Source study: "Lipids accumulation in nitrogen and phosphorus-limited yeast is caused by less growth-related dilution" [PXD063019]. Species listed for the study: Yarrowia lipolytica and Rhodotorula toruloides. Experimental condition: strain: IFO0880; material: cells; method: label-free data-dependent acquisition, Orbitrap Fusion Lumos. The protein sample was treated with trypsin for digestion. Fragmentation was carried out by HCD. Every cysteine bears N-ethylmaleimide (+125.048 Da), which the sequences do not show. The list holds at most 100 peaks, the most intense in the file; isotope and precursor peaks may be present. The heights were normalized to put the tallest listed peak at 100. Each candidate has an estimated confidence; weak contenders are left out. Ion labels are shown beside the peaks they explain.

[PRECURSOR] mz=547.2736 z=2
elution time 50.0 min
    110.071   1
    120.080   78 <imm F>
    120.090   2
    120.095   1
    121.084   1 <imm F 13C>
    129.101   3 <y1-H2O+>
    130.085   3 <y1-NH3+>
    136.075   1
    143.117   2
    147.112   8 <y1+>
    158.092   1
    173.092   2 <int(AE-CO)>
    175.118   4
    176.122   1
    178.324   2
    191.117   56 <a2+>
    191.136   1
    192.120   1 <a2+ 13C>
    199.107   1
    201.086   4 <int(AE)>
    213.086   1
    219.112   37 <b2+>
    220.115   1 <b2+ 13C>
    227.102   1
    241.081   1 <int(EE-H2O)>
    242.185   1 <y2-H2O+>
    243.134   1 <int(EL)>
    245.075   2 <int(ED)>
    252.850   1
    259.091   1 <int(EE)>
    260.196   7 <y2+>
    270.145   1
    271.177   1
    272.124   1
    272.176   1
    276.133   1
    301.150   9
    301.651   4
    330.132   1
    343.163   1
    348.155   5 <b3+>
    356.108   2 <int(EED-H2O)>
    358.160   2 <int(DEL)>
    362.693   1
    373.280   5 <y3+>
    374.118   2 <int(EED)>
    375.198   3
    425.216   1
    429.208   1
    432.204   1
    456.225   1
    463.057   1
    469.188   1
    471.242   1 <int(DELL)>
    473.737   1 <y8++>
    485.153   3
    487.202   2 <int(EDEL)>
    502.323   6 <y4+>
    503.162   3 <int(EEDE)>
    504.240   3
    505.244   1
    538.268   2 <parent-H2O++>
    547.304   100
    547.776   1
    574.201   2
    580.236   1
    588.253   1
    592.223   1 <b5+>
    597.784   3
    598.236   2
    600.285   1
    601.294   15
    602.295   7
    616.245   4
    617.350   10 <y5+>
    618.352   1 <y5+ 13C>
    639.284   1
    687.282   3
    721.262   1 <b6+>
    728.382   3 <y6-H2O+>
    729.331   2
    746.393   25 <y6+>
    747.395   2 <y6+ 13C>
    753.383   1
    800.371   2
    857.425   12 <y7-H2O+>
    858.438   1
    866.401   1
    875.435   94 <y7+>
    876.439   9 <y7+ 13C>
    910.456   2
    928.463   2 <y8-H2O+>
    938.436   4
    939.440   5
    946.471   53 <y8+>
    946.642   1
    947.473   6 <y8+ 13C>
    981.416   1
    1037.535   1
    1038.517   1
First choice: FAEEDELLK
Match confidence: secure, 99%
Alternatives: none found
Modifications: none
Elemental formula: C49H76N10O18
Precursor mass error: -1.1 ppm
Matched intensity: 68%
Measured neutral mass: 1092.533 Da